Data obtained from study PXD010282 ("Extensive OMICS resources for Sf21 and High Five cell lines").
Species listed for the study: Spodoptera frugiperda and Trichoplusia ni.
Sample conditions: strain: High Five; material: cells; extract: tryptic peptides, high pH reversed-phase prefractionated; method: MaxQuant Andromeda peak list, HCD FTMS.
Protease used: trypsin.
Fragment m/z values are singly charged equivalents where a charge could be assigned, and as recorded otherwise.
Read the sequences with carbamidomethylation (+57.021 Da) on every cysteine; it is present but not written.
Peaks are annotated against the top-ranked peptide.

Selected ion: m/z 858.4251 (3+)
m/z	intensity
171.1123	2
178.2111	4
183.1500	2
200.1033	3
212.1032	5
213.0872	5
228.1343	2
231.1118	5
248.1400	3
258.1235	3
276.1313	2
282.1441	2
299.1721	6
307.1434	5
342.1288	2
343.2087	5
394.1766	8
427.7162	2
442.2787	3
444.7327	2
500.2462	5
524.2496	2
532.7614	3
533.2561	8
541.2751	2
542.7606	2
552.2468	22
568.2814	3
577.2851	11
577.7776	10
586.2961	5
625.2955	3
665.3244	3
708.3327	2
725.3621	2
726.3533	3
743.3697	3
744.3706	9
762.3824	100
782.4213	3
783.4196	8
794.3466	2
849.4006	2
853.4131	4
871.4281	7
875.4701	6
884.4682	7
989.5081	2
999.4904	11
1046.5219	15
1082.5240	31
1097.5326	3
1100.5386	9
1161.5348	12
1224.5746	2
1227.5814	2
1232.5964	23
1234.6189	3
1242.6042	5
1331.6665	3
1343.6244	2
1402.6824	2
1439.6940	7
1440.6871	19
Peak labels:
| m/z | ion |
|---|---|
| 307.1434 | y2 |
| 394.1766 | y3 |
| 552.2468 | y5 |
| 665.3244 | y6 |
| 762.3824 | y7 |
| 875.4701 | y8 |
| 989.5081 | y9 |
| 1046.5219 | y10 |
| 1232.5964 | y12 |
| 1331.6665 | y13 |
| 1402.6824 | y14 |
| 200.1033 | b2 |
| 299.1721 | b3 |
| 541.2751 | b5 |
| 743.3697 | b7 |
| 871.4281 | b8 |
| 999.4904 | b9 |
| 1100.5386 | b10 |
| 1242.6042 | b12 |
| 744.3706 | y7-H2O |
| 282.1441 | b3-NH3 |
| 524.2496 | b5-NH3 |
| 625.2955 | b6-NH3 |
| 725.3621 | b7-H2O |
| 726.3533 | b7-NH3 |
| 853.4131 | b8-H2O |
| 1082.5240 | b10-H2O |
| 171.1123 | int. AV |
| 228.1343 | int. VQ |
Potential peptides: {"QAVQNTTQQTAAVADGNIPIGTSCK": 0.99}
Modified residues: only the fixed ones
Chemical formula: C105H177N33O40S
Monoisotopic mass: 2572.2551 Da
Precursor mass error: -0.6 ppm
Intensity explained: 65%
Protein: Cysteine and histidine-rich domain-containing protein (LOC113497396, A0A7E5VX96)
Residues the ladder does not order: Q1-A2, Q4-N5, A14-D15, G21-T22, C24-K25